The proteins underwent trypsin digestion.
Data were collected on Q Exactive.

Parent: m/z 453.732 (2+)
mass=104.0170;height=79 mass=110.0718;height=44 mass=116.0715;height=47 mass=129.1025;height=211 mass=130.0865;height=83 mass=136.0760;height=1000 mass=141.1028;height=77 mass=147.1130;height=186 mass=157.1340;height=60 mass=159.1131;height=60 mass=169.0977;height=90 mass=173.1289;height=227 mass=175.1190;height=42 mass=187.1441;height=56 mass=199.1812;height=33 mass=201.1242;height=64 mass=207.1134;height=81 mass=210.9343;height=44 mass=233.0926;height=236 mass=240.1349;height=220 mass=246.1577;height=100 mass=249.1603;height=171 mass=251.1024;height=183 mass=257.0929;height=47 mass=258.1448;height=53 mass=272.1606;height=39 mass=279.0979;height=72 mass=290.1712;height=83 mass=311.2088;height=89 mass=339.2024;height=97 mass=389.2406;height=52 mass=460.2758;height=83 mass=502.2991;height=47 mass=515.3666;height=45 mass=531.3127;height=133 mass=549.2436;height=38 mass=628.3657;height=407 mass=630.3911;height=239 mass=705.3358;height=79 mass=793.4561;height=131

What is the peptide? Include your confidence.
YDPAAVE(+14.02)K
Certainty: highly likely, 90%
Runners-up: none in contention

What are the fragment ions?
147.1130 is y1, 290.1712 is y2, 389.2406 is y3, 460.2758 is y4, 531.3127 is y5, 628.3657 is y6, 279.0979 is b2, 129.1025 is y1-H2O, 130.0865 is y1-NH3, 272.1606 is y2-H2O, 251.1024 is a2, 141.1028 is PA-CO internal, 169.0977 is PA internal, 240.1349 is PAA internal, 339.2024 is PAAV internal, 136.0760 is imm Y